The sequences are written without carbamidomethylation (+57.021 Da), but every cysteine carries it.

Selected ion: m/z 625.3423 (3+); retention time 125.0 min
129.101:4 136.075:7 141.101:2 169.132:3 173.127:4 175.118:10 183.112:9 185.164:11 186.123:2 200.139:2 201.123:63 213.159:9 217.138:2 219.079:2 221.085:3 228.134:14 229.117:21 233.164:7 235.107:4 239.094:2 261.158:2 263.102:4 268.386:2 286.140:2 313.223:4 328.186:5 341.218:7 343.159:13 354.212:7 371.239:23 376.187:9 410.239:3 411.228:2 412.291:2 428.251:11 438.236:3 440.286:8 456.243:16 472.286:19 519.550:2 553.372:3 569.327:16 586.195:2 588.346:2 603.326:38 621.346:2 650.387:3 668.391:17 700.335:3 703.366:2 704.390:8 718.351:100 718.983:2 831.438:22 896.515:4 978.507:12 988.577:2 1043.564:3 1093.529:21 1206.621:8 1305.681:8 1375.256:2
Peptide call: DLGGLIVIDFIDMTPVR - firm, 99%
Mods: none
Molecular formula: C85H140N20O25S
Monoisotopic mass: 1873.0019 Da
Matched intensity: 85%
Backbone bonds with an ion: 14 of 16
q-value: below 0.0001
From protein: Ribonuclease E (rne, P21513)
Residues: 338-354
Precursor neutral mass: 1873.005 Da
Order not shown by the fragments: D1-L2, P15-V16
Annotation: 175.118 y1, 185.164 internal IV-CO, 186.123 y3^2, 201.123 a2, 213.159 internal IV, 228.134 y4-NH3^2, 229.117 b2, 233.164 internal FI-CO, 235.107 internal DF-CO, 261.158 internal FI, 263.102 internal DF, 286.140 b3, 328.186 internal VID, 341.218 internal LGGL, 343.159 b4, 354.212 y3-NH3, 371.239 y3, 376.187 internal IDF, 428.251 a5, 438.236 b5-H2O, 456.243 b5, 472.286 y4, 569.327 b6, 603.326 y5, 650.387 b7-H2O, 668.391 b7, 700.335 y6-H2O, 718.351 y6, 831.438 y7, 978.507 y8, 1043.564 b10, 1093.529 y9, 1206.621 y10, 1305.681 y11

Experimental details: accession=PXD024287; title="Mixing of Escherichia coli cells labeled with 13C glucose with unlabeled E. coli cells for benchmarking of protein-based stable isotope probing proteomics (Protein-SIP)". The biological material was derived from Escherichia coli. Sample conditions: strain: K-12; material: cell pellet; medium: M9 minimal medium with glucose. The peptides result from digestion with trypsin. Instrument used: Q Exactive Plus. Fragmentation used: HCD.